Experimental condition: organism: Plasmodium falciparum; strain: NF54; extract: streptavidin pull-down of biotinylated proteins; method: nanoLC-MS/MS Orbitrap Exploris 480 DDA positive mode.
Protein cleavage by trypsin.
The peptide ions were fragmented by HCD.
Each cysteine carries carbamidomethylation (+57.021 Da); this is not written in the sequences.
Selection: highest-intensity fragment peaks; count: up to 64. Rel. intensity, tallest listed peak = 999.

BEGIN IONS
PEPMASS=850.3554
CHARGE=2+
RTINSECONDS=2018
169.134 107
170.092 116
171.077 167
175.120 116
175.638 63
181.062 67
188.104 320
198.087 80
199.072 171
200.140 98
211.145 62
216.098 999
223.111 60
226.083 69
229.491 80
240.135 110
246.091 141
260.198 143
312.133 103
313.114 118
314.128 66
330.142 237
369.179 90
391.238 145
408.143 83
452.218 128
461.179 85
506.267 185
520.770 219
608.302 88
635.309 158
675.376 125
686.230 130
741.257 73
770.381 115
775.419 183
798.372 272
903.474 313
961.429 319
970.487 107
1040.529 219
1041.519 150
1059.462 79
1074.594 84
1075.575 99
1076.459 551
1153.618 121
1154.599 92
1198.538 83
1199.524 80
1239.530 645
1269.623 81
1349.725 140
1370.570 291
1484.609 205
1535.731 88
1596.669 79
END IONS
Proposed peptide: NTNMYDYYEDMLK
Confidence: very strong, 99%
Other contenders: none found
PTMs: none
Monoisotopic mass: 1698.6906 Da
Precursor error: +3.3 ppm
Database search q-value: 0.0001
Order taken from the database: N1-T2, L12-K13
Peak annotations: 260.198 is y2; 391.238 is y3; 506.267 is y4; 635.309 is y5; 798.372 is y6; 961.429 is y7; 1076.459 is y8; 1239.530 is y9; 1370.570 is y10; 1484.609 is y11; 216.098 is b2; 330.142 is b3; 461.179 is b4; 198.087 is b2-H2O; 199.072 is b2-NH3; 312.133 is b3-H2O; 313.114 is b3-NH3; 188.104 is a2; 246.091 is int NM; 408.143 is int YED